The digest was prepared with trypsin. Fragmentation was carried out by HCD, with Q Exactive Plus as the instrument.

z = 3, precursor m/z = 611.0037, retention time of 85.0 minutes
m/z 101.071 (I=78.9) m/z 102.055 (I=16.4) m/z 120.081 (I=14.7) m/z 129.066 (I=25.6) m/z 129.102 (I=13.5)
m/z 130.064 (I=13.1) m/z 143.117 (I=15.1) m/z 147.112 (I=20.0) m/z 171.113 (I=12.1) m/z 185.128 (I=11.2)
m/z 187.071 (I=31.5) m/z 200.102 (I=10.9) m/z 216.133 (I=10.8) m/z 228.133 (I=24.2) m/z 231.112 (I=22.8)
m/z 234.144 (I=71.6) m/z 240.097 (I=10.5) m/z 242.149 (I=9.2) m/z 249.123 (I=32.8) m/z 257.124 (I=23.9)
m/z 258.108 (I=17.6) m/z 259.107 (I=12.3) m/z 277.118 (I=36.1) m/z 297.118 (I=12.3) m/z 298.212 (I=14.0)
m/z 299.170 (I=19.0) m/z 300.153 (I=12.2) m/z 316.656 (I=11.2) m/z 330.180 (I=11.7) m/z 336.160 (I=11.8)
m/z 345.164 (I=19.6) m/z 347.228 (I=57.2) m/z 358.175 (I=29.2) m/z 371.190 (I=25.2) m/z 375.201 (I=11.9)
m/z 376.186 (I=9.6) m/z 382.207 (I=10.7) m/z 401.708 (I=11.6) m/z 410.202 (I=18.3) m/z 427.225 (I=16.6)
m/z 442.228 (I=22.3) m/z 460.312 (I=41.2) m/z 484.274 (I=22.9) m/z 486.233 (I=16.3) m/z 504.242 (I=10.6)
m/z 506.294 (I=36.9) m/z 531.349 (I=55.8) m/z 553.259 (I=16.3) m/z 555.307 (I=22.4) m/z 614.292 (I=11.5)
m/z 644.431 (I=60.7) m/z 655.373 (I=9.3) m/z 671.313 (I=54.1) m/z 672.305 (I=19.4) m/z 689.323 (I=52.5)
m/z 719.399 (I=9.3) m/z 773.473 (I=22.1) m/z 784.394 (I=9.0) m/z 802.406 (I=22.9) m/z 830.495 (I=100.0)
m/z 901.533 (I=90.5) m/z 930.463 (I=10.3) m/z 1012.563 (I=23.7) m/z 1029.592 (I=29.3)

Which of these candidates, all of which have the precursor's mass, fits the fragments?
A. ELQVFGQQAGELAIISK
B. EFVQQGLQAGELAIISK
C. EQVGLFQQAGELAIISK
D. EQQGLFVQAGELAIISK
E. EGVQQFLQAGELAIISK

Select B (EFVQQGLQAGELAIISK).

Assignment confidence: 99%
What each peak is: y(8) (830.495), y(9) (901.533), imm. Q (101.071), y(2) (234.144), y(6) (644.431), y(3) (347.228), y(5) (531.349), b(6)-H2O (671.313), b(6) (689.323), y(4) (460.312), y(10)-H2O++ (506.294), b(2) (277.118), a(2) (249.123), int. GE (187.071), y(10) (1029.592), b(3)-H2O (358.175), int. AG (129.066), int. AGEL (371.190), int. VQ (228.133), int. QQ (257.124), y(10)-NH3 (1012.563), b(7) (802.406), y(7) (773.473), y(1) (147.112), int. QGL (299.170), int. AGE (258.108), int. QQGL (427.225), a(1) (102.055), b(4)-H2O (486.233), int. GL-CO (143.117), imm. F (120.081), int. LAI (298.212), y(1)-H2O (129.102), b(2)-H2O (259.107), int. GEL (300.153), int. GL (171.113), int. FVQ (375.201), b(5)-H2O (614.292), int. LA (185.128), int. QA (200.102), y(2)-H2O (216.133), b(4) (504.242), int. AGE-H2O (240.097), b(8) (930.463), b(3) (376.186), y(13)-H2O++ (655.373), y(14)-H2O++ (719.399), int. LQ (242.149), b(7)-H2O (784.394)